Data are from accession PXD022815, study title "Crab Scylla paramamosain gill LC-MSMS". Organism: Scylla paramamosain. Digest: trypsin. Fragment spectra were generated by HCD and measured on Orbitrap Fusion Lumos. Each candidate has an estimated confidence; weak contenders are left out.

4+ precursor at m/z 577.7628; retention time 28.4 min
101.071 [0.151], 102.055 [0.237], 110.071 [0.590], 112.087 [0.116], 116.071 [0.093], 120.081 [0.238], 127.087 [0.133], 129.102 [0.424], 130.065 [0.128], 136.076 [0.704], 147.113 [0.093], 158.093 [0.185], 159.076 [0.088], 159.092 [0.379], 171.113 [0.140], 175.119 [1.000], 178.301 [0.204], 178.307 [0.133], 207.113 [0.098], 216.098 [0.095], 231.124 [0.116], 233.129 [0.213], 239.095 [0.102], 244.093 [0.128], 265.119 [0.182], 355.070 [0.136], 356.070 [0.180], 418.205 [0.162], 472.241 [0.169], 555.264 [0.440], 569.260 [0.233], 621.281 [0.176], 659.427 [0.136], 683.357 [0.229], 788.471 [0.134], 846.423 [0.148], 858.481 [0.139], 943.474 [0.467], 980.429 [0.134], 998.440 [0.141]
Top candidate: LGEWDTQNEYEPYKHQDR - high, 90%
PTMs: none; Error: +1.2 ppm; Intensity explained: 59%; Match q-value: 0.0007; Order not shown by the fragments: L1-G2, E3-E11, Q16-D17
Peaks accounted for: 101.071: immonium Q; 102.055: immonium E; 110.071: immonium H; 112.087: immonium R-NH3; 136.076: immonium Y; 158.093: y1-NH3+; 159.092: immonium W; 171.113: b2+; 175.119: y1+; 216.098: NE-CO internal; 244.093: NE internal; 418.205: y3+; 472.241: y7++; 555.264: y4+; 683.357: y5+; 846.423: y6+; 943.474: y7+